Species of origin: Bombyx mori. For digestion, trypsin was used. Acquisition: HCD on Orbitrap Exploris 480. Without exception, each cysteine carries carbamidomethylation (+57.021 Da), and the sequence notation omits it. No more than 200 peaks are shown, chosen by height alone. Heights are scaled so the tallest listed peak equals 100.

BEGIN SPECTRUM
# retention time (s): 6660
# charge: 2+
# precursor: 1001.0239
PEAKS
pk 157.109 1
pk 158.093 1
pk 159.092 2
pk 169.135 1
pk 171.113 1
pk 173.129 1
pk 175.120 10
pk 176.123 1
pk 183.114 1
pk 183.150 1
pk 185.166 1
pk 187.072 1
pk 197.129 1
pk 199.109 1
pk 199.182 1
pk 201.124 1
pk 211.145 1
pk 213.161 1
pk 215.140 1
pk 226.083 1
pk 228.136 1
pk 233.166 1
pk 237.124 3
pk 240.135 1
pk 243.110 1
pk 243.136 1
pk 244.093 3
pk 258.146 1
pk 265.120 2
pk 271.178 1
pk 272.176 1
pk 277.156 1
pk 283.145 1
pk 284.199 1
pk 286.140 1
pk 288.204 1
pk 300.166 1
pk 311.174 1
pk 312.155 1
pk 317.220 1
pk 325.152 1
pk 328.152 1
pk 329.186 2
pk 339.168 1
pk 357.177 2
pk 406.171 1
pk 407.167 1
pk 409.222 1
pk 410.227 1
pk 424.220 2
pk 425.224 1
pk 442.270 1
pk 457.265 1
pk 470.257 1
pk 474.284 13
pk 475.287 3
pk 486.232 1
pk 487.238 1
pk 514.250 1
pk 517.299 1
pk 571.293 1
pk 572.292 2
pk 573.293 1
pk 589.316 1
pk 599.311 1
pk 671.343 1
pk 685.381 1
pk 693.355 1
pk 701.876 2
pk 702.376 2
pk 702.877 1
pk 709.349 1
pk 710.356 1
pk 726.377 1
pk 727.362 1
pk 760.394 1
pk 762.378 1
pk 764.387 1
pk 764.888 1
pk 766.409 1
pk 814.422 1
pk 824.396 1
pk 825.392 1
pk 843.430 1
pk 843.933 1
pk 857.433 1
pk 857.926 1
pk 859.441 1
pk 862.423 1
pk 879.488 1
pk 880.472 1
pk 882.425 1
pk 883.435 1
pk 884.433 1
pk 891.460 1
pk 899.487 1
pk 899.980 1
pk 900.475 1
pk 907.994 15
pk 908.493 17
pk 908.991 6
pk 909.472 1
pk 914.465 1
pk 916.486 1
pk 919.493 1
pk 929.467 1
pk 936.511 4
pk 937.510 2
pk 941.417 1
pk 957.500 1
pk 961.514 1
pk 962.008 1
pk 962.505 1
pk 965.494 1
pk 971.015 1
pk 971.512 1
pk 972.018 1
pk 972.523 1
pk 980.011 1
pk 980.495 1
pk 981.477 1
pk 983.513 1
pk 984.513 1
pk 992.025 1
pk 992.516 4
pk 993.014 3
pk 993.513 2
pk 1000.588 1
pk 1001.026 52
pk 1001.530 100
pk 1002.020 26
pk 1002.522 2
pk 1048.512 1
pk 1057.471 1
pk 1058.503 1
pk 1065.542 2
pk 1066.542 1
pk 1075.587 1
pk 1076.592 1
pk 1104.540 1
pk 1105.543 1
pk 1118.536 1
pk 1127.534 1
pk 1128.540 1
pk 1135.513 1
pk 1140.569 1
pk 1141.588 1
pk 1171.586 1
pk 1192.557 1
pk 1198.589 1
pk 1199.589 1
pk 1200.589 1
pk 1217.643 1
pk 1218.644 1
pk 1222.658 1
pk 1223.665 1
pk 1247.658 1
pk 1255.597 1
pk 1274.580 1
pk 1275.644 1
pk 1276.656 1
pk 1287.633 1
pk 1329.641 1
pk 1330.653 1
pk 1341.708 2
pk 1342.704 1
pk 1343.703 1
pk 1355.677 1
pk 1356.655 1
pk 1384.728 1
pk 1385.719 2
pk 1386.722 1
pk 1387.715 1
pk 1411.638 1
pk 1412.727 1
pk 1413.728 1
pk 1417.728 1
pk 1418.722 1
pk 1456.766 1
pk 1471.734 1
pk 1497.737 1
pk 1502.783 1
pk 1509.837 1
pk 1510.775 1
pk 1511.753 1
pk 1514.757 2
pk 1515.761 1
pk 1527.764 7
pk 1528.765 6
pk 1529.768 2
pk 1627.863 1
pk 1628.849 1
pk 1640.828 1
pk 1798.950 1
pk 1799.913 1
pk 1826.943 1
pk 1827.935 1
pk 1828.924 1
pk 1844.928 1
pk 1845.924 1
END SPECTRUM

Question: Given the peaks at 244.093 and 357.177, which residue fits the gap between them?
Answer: Spacing 113.084 -> leucine or isoleucine (L/I), residue mass 113.084.

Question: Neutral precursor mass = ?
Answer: Using (m/z − 1.00728) × 2, the mass is 2000.033 Da.

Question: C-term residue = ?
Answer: R = arginine.

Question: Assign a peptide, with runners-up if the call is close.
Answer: {"ADGLLEYFRPLHDWLR": "almost certain, 99%"}

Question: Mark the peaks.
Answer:
157.109 → y1-H2O
158.093 → y1-NH3
159.092 → imm. W
171.113 → internal-GL
175.120 → y1
176.123 → y1+i
183.150 → internal-PL-CO
187.072 → b2
211.145 → internal-PL
215.140 → internal-LE-CO
226.083 → b3-H2O
243.136 → internal-LE
244.093 → b3
271.178 → y2-NH3
284.199 → internal-GLL
286.140 → internal-DGL
288.204 → y2
329.186 → a4
339.168 → b4-H2O
357.177 → b4
442.270 → a5
457.265 → y3-NH3
470.257 → b5
474.284 → y3
475.287 → y3+i
571.293 → y4-H2O
572.292 → y4-NH3
573.293 → y4-NH3+i
589.316 → y4
599.311 → b6
693.355 → y10-NH3^2
701.876 → y10^2
702.376 → y10^2+i
702.877 → y10^2+2i
709.349 → y5-NH3
726.377 → y5
762.378 → b7
764.387 → b13^2
764.888 → b13^2+i
766.409 → y11^2
814.422 → y12-NH3^2
857.433 → b14^2
857.926 → b14^2+i
879.488 → y13^2
899.487 → y14-NH3^2
907.994 → y14^2
908.493 → y14^2+i
908.991 → y14^2+2i
919.493 → y7-NH3
936.511 → y7
937.510 → y7+i
965.494 → y15^2
992.025 → p-H2O^2
992.516 → p-NH3^2
993.014 → p-NH3^2+i
993.513 → p-NH3^2+2i
1001.026 → p^2
1001.530 → p^2+i
1048.512 → b9-NH3
1065.542 → b9
1066.542 → b9+i
1075.587 → y8-NH3
1076.592 → y8-NH3+i
1222.658 → y9-NH3
1223.665 → y9-NH3+i
1384.728 → y10-H2O
1385.719 → y10-NH3
1386.722 → y10-NH3+i
1387.715 → y10-NH3+2i
1412.727 → b12
1413.728 → b12+i
1514.757 → y11-NH3
1515.761 → y11-NH3+i
1527.764 → b13
1528.765 → b13+i
1529.768 → b13+2i
1627.863 → y12-NH3
1826.943 → b15
1827.935 → b15+i
1828.924 → b15+2i

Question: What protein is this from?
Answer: Angiotensin-converting enzyme (BmAcer, Q9NDS8), residues 589 to 604.

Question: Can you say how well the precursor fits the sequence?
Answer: Error +3.2 ppm vs. calculated m/z 1001.0207.